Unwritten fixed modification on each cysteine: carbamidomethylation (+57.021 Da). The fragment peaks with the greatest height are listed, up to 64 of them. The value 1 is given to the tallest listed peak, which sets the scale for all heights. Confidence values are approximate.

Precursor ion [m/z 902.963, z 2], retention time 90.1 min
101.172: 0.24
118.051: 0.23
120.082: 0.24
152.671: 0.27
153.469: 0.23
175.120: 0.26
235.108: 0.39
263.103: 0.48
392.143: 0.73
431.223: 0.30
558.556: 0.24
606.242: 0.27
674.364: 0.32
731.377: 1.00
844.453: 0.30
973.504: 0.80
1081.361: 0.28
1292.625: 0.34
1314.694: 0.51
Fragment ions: 175.12 y(1) +R, 674.36 y(6), 731.38 y(7) +G, 844.45 y(8) +I, 973.50 y(9) +E, 1314.69 y(12) +DLL, 263.10 b(2) +DF, 392.14 b(3) +E, 606.24 b(5) +VD, 235.11 a(2), 120.08 immonium F
Putative peptide: DFEVDLLEIGGSQNLR
Assignment confidence: confident, 99%
Close rivals: none in contention
Chemical formula: C78H125N21O28
Monoisotopic mass: 1803.9003 Da
Matched intensity: 71%
Source protein: ADP-ribosylation factor-like protein 10 (ARL10, Q8N8L6)
Protein positions: 121-136
Residues whose order the peaks leave open: D1-F2, G11-L15

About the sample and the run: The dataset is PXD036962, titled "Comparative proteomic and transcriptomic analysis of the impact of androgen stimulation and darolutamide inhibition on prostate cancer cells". The sample originates from Homo sapiens. Androgen-sensitive VCaP prostate cancer cells were stimulated with the synthetic androgen R1881 and treated with the AR antagonist darolutamide, and profiled by label-free proteomics at two time points. The study compares protein responses with transcript responses to androgen stimulation and AR inhibition. The sample: strain: VCaP; material: prostate cancer cell line. For digestion, trypsin was used. Recorded with HCD fragmentation (instrument: Q Exactive Plus).